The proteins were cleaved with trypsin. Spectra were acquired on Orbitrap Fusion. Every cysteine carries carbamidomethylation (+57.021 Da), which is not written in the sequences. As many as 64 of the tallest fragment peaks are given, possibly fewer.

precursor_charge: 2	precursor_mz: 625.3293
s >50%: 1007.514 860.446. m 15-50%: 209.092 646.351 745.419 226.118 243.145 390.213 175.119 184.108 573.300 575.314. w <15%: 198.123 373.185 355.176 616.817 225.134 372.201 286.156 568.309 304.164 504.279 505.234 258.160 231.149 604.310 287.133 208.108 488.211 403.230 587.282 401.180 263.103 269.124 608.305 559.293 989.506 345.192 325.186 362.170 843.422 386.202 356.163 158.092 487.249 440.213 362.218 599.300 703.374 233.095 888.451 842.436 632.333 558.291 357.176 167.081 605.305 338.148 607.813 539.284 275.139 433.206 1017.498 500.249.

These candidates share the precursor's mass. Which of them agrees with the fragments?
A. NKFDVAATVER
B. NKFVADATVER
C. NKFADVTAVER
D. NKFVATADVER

Option A, NKFDVAATVER.

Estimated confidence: 99%
Assigned peaks: 1007.514 -> y9, 860.446 -> y8, 646.351 -> y6, 745.419 -> y7, 226.118 -> b2-NH3, 243.145 -> b2, 390.213 -> b3, 175.119 -> y1, 575.314 -> y5, 373.185 -> b3-NH3, 616.817 -> precursor-NH3^2, 225.134 -> b2-H2O, 372.201 -> b3-H2O, 568.309 -> y10^2, 304.164 -> y2, 504.279 -> y4, 604.310 -> b5, 287.133 -> y2-NH3, 488.211 -> b4-NH3, 403.230 -> y3, 587.282 -> b5-NH3, 263.103 -> int. FD, 989.506 -> y9-H2O, 362.170 -> int. FDV, 843.422 -> y8-NH3, 386.202 -> y3-NH3, 158.092 -> y1-NH3, 487.249 -> y4-NH3, 362.218 -> a3, 842.436 -> y8-H2O, 558.291 -> y5-NH3, 357.176 -> int. DVAA, 433.206 -> int. FDVA